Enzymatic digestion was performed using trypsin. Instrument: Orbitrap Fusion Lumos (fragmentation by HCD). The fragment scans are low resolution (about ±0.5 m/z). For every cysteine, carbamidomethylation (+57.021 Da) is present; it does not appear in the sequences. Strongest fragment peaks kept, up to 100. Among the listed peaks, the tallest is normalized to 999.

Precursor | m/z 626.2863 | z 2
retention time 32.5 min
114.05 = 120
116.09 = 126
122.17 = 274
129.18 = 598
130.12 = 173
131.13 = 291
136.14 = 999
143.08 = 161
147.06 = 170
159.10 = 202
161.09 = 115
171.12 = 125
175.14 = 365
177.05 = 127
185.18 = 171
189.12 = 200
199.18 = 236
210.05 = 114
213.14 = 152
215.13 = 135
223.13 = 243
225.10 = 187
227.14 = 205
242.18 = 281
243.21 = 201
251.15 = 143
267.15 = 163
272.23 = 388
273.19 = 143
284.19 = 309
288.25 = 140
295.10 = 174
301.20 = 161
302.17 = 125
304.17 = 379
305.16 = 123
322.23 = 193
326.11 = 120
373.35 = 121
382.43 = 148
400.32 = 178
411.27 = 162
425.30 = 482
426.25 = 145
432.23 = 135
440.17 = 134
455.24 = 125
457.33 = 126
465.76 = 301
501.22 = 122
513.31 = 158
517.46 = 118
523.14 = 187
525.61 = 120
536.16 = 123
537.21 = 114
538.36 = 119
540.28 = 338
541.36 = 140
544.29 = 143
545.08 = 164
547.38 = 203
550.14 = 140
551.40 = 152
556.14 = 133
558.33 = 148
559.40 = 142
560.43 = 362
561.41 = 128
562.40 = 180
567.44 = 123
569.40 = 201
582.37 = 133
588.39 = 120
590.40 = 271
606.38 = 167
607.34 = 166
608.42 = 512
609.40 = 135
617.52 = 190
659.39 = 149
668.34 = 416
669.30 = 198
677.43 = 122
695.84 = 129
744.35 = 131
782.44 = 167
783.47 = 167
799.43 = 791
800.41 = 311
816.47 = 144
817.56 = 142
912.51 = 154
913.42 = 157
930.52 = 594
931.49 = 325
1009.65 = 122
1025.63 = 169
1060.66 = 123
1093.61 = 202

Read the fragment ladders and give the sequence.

The precursor sits at m/z 626.2863 with charge 2+, so the neutral mass is 1250.558 Da.

y series (read from the C-terminus; start 19.018, water plus a proton):
y1 175.14: +156.12 = R
y2 288.25: +113.11 = L/I
y3 425.30: +137.05 = H
y4 540.28: +114.98 = D
y5 668.34: +128.06 = K/Q
y6 799.43: +131.09 = M
y7 930.52: +131.09 = M
y8 1093.61: +163.09 = Y
Interval from the last y ion to the full peptide (MH+): 157.96 = a gap that could be A + S, or G + T

b series | from N-terminus | start H+ (1.007):
b2 159.10: +158.09 = a gap that could be A + S, or G + T
b3 322.23: +163.13 = Y

That gives <gap 158.09>YMM(K/Q)DHLR; these steps do not settle the rest. Any L could be I.

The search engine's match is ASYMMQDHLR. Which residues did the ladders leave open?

- AS: calculated 158.069, observed 158.09
Peptide mass: 1250.554 Da (calculated).

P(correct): 0.99
Fragment ions:
a2 131.13
Imm-Y 136.14
b2 159.10
y1 175.14
y2 288.25
b3-H2O 304.17
b3 322.23
y3 425.30
y3 isotope 426.25
y7(2+) 465.76
y4 540.28
y4 isotope 541.36
y8(2+) 547.38
precursor-H2O(2+) 617.52
y5 668.34
y5 isotope 669.30
y6 799.43
y6 isotope 800.41
y7-NH3 913.42
y7 930.52
y7 isotope 931.49
y8 1093.61